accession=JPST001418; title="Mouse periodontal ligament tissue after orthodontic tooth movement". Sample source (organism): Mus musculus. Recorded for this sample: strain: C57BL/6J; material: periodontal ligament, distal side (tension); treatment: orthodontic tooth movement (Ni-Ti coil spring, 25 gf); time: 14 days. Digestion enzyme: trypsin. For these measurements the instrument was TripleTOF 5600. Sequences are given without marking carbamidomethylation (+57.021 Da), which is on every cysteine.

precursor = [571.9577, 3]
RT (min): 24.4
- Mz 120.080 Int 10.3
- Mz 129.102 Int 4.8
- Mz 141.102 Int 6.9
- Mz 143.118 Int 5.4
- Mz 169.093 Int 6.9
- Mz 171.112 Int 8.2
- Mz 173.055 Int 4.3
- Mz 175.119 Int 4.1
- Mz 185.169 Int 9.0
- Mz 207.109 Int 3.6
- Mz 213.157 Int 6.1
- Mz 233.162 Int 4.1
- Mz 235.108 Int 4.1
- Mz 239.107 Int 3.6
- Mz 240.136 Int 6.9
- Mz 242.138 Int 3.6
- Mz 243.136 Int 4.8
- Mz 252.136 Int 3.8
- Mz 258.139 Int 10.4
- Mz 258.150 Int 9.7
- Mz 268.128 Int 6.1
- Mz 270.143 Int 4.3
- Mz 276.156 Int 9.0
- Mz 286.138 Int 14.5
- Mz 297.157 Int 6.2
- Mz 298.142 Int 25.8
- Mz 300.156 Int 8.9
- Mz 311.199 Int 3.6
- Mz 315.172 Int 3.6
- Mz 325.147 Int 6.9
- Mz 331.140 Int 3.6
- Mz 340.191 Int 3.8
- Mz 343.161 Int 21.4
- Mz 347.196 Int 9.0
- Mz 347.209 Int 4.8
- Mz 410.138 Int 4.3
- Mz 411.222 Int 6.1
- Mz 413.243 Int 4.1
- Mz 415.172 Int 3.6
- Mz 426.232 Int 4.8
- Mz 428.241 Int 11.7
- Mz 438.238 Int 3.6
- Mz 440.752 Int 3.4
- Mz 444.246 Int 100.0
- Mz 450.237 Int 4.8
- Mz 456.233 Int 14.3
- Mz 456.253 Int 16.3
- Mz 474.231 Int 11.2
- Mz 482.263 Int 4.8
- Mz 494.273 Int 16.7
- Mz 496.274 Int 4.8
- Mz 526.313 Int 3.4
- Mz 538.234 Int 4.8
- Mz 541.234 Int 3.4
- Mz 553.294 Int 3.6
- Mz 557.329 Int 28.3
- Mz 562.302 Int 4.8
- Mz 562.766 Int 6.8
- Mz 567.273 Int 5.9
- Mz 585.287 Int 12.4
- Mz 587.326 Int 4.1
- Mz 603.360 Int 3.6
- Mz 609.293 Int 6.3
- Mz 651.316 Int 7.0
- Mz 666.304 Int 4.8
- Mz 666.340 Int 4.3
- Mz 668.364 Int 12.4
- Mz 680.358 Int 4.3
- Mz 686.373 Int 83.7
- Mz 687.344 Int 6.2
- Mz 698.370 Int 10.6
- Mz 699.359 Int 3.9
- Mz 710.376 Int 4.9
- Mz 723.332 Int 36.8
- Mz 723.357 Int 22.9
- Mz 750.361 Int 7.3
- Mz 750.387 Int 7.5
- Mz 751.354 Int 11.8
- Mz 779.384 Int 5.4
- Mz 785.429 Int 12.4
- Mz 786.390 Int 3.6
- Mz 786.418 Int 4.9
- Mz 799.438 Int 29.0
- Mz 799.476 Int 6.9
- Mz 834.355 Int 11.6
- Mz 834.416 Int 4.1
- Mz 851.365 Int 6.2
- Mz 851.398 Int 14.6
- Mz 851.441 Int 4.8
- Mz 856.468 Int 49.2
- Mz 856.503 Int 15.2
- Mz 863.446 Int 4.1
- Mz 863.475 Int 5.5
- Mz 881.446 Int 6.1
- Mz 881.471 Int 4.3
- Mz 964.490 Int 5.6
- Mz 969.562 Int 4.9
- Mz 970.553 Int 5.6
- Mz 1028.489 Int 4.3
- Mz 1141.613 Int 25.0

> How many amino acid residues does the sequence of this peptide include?
The peptide has 15 residues.

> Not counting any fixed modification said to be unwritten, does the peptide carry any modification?
Yes, list oxidation on M6.

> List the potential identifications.
VIKDFM[Oxidation]IQGGDFTAR
P(correct): 99%
Lower-ranked matches: nothing close

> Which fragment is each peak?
[(175.119, "y1"), (347.209, "y3"), (494.273, "y4"), (609.293, "y5"), (723.332, "y7"), (851.398, "y8"), (964.490, "y9"), (751.354, "y13++"), (213.157, "b2"), (603.360, "b5"), (750.387, "b6"), (863.475, "b7"), (496.274, "b8++"), (553.294, "b10++"), (325.147, "y6-NH3++"), (474.231, "y9-NH3++"), (799.476, "b7-CH4SO"), (120.080, "Imm-F")]